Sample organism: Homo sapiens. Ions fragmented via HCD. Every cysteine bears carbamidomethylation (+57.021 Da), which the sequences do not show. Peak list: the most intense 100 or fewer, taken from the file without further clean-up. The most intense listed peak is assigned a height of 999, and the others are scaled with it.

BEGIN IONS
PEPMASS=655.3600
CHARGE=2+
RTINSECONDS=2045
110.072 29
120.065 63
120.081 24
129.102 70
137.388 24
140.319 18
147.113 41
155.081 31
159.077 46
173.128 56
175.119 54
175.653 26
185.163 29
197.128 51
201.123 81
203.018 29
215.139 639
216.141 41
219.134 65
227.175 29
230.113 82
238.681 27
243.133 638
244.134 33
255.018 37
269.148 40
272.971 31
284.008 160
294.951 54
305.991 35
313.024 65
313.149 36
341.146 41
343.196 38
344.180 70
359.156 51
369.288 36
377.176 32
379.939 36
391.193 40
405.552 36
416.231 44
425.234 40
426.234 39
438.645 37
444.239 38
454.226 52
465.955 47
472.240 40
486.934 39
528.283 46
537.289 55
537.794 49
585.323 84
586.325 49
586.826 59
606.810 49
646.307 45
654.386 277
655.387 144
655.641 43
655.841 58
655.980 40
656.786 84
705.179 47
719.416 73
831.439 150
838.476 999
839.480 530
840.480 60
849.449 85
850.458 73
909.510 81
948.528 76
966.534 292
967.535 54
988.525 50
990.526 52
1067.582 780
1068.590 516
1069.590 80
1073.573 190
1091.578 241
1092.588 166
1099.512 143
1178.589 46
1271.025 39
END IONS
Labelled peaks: [(120.065, "y1"), (159.077, "TG internal"), (201.123, "y2-H2O"), (215.139, "a2"), (216.141, "a2 13C"), (219.134, "y2"), (230.113, "TGA internal"), (243.133, "b2"), (244.134, "b2 13C"), (344.180, "b3"), (359.156, "ETGA internal"), (454.226, "b5-H2O"), (472.240, "b5"), (537.289, "b11-H2O^2"), (537.794, "b11-H2O^2 13C"), (585.323, "y6"), (586.325, "y6 13C"), (586.826, "b12-H2O^2"), (838.476, "y8"), (839.480, "y8 13C"), (840.480, "y8 13C2"), (909.510, "y9"), (948.528, "y10-H2O"), (966.534, "y10"), (967.535, "y10 13C"), (990.526, "b10"), (1067.582, "y11"), (1068.590, "y11 13C"), (1069.590, "y11 13C2"), (1073.573, "b11-H2O"), (1091.578, "b11"), (1092.588, "b11 13C")]
Likeliest peptide: LETGAPRPPATVT
Estimated confidence: firm, 99%
Mods: none | Chemical formula: C57H96N16O19 | Calculated monoisotopic mass: 1308.7038 Da | Mass error: +1.3 ppm | Bond coverage: 8 of 12 | Taxon: Homo sapiens